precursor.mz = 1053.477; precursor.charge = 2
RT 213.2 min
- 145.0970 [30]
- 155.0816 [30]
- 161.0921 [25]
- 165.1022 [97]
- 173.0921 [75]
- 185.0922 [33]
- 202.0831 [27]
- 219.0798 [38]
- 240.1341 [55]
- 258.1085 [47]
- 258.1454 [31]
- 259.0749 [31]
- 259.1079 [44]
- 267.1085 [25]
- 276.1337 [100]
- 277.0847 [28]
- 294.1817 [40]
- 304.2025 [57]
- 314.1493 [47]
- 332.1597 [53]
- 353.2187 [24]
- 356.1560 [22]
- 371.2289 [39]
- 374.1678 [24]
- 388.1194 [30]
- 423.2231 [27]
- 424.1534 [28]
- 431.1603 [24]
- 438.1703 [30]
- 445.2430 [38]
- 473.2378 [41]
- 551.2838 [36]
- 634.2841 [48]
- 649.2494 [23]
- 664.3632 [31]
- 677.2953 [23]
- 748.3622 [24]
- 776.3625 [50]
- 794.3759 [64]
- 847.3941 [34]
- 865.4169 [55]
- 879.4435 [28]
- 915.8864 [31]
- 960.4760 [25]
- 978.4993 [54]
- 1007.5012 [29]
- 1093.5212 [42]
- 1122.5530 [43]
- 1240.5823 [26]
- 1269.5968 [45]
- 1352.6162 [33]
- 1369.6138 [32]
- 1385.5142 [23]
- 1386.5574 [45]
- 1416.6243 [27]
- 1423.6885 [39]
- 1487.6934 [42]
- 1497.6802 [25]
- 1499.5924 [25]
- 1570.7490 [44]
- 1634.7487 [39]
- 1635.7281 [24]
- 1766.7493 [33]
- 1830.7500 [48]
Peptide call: EKLC[+58.0055]YVALDFEQEM[+15.9949]ATAA, confident, 99%
Elemental formula: C91H140N20O33S2
Calculated mass: 2104.9333 Da
Explained intensity: 29%
Bond coverage: 10 of 17
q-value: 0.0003
Specificity: one end was not made by the enzyme
Identified fragments: 161.0921 = y2 | 240.1341 = b2-H2O | 258.1454 = b2 | 353.2187 = b3-H2O | 371.2289 = b3 | 424.1534 = int. C[+58.0055]YV | 438.1703 = int. LC[+58.0055]Y | 677.2953 = b5-H2O | 776.3625 = b6-H2O | 794.3759 = b6 | 847.3941 = b7-H2O | 865.4169 = b7 | 960.4760 = b8-H2O | 978.4993 = b8 | 1093.5212 = b9 | 1240.5823 = b10 | 1352.6162 = b11-NH3 | 1369.6138 = b11 | 1497.6802 = b12

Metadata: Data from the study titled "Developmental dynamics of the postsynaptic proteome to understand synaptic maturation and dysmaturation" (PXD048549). The study covers Callithrix jacchus and Mus musculus. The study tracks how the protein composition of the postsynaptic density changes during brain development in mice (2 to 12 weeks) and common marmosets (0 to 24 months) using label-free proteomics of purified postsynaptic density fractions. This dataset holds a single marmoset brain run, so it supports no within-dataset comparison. Postsynaptic density purified by differential and sucrose gradient centrifugation; reduction, carboxymethylation, desalting, trypsin digestion; nano-LC C18 250 min gradient on Q Exactive HF-X, positive mode, top-10 data-dependent acquisition, label-free quantification. Experimental condition: health: normal; time: adult; extract: postsynaptic density fraction. Proteins were cut into peptides with trypsin. Instrument: Q Exactive HF-X (fragmentation by HCD).